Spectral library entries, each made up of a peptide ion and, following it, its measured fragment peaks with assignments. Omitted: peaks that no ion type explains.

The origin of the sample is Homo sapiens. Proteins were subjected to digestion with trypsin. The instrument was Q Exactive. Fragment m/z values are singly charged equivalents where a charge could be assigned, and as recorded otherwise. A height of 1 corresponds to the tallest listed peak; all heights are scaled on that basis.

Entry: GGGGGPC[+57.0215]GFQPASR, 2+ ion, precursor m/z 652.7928
230.095 → 0.05 (int. PC[+57.0215]-CO), 245.126 → 0.06 (y2-NH3), 258.092 → 0.13 (int. PC[+57.0215]), 262.150 → 0.12 (y2), 286.117 → 0.08 (b5), 413.215 → 0.16 (y4-NH3), 430.241 → 0.77 (y4), 510.244 → 0.12 (y9++)
558.299 → 0.14 (y5), 590.239 → 0.07 (int. PC[+57.0215]GFQ), 705.371 → 0.14 (y6), 762.392 → 1.00 (y7), 922.421 → 0.37 (y8), 1019.473 → 0.26 (y9), 1076.494 → 0.08 (y10)
Assignment confidence: confident

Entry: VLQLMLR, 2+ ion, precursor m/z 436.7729
185.165 → 0.36 (a2), 213.160 → 0.08 (b2), 214.154 → 0.03 (int. LQ-CO), 217.136 → 0.11 (int. LM-CO), 242.150 → 0.15 (int. LQ), 245.131 → 0.04 (int. LM), 271.177 → 0.16 (y2-NH3), 288.204 → 0.21 (y2)
373.191 → 0.09 (int. QLM), 402.218 → 0.08 (y3-NH3), 419.244 → 0.16 (y3), 532.328 → 0.44 (y4), 643.361 → 0.20 (y5-NH3), 660.386 → 1.00 (y5), 773.476 → 0.15 (y6)
Assignment confidence: confident